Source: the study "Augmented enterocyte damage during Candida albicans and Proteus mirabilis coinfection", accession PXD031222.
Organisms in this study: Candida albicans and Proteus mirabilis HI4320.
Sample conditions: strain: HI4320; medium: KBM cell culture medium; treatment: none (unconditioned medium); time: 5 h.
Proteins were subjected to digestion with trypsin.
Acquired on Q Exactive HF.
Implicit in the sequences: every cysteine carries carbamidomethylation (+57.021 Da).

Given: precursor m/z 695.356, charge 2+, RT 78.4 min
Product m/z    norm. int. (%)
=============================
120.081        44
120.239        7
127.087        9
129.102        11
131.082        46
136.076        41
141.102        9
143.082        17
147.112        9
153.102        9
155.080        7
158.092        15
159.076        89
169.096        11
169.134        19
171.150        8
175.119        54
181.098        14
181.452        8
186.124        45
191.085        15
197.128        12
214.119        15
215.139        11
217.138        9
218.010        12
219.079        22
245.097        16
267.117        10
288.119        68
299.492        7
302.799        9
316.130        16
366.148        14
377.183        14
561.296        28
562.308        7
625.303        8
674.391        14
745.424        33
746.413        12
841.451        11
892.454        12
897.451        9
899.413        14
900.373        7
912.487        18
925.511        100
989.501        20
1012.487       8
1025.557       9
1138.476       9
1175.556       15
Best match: SAELPM(ox)AISAIDR (almost certain)
Modifications: oxidation on M6 | Chemical formula: C58H100N16O21S | Matched intensity: 47% | Bonds covered: 8 of 12 | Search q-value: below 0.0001 | Source protein: Outer membrane protein assembly factor BamD (bamD, B4EUX3) | Location: 83-95
Fragment assignments: 131.08 a(2), 158.09 y(1)-NH3, 159.08 b(2), 175.12 y(1), 288.12 b(3), 316.13 int PM(ox)A, 561.30 y(5), 674.39 y(6), 745.42 y(7), 892.45 y(8), 925.51 y(9)-CH4SO, 989.50 y(9)